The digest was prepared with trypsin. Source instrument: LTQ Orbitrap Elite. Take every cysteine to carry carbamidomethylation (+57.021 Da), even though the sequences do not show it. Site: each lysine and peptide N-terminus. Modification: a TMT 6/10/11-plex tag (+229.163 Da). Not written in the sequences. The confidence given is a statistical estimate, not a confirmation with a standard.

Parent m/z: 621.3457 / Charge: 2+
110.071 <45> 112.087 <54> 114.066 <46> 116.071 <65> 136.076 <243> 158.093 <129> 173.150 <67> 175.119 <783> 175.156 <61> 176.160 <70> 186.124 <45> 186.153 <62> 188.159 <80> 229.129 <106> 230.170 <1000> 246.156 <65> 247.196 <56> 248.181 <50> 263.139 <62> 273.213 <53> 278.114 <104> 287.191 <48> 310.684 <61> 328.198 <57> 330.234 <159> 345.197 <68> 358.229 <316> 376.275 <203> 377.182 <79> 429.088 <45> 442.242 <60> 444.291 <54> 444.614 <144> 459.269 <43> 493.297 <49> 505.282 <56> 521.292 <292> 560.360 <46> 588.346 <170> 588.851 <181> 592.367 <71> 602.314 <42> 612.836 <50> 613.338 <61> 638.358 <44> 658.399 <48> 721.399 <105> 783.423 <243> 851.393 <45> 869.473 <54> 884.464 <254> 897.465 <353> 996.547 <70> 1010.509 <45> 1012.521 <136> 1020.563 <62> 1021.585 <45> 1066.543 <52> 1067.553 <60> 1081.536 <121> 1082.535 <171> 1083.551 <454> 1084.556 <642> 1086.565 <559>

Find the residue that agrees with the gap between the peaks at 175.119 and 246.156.
Peak-to-peak difference 71.037; matches alanine (A), residue mass 71.037.

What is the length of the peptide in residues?
It has 8 residues.

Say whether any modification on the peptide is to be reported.
Negative.

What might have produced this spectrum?
QYVYNVAR
Assignment confidence: 0.99
Other contenders: none

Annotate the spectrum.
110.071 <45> [?] 112.087 <54> [imm. R-NH3] 114.066 <46> [?] 116.071 <65> [?] 136.076 <243> [imm. Y] 158.093 <129> [y1-NH3] 173.150 <67> [?] 175.119 <783> [y1] 175.156 <61> [?] 176.160 <70> [?] 186.124 <45> [?] 186.153 <62> [?] 188.159 <80> [?] 229.129 <106> [y2-NH3] 230.170 <1000> [tag ion] 246.156 <65> [y2] 247.196 <56> [?] 248.181 <50> [?] 263.139 <62> [?] 273.213 <53> [?] 278.114 <104> [?] 287.191 <48> [?] 310.684 <61> [?] 328.198 <57> [y3-NH3] 330.234 <159> [a1] 345.197 <68> [?] 358.229 <316> [b1] 376.275 <203> [?] 377.182 <79> [internal VYN] 429.088 <45> [?] 442.242 <60> [y4-NH3] 444.291 <54> [?] 444.614 <144> [?] 459.269 <43> [y4] 493.297 <49> [a2] 505.282 <56> [?] 521.292 <292> [b2] 560.360 <46> [?] 588.346 <170> [?] 588.851 <181> [?] 592.367 <71> [a3] 602.314 <42> [?] 612.836 <50> [p-NH3²⁺] 613.338 <61> [p-NH3²⁺ iso1] 638.358 <44> [?] 658.399 <48> [?] 721.399 <105> [y6] 783.423 <243> [b4] 851.393 <45> [?] 869.473 <54> [a5] 884.464 <254> [y7] 897.465 <353> [b5] 996.547 <70> [?] 1010.509 <45> [?] 1012.521 <136> [?] 1020.563 <62> [?] 1021.585 <45> [?] 1066.543 <52> [?] 1067.553 <60> [?] 1081.536 <121> [?] 1082.535 <171> [?] 1083.551 <454> [?] 1084.556 <642> [?] 1086.565 <559> [?]

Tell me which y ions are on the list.
y1, y2, y4, y6 and y7.